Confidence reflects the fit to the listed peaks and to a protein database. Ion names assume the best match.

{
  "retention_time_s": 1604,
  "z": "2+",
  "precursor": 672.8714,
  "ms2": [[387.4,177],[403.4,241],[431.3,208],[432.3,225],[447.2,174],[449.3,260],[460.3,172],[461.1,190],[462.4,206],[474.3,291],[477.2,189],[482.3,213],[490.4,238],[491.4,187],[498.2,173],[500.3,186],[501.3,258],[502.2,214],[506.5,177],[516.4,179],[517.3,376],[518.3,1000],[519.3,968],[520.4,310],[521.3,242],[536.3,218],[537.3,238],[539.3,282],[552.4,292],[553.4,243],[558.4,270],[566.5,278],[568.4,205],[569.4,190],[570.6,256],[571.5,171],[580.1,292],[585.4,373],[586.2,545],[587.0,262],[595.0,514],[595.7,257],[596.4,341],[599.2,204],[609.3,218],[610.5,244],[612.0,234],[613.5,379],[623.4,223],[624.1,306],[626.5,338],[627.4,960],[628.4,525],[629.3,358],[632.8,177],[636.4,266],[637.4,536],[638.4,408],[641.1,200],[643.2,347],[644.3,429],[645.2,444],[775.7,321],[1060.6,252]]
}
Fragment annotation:
- 462.4: y4
- 595.0: y11^2
- 623.4: y12^2
- 775.7: y7
- 1060.6: y10
Shortlist:
- VGKEGVITVEEGK	98%
Modified residues: none
Precursor mass error: -1.0 ppm
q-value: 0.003
Measured neutral mass: 1343.728 Da
Residues whose order the peaks leave open: E4-V6, I7-V9, E10-K13

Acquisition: The digest was prepared with trypsin. The data come from LTQ Orbitrap XL ETD. Low-resolution MS/MS; allow 0.5 m/z on fragment masses.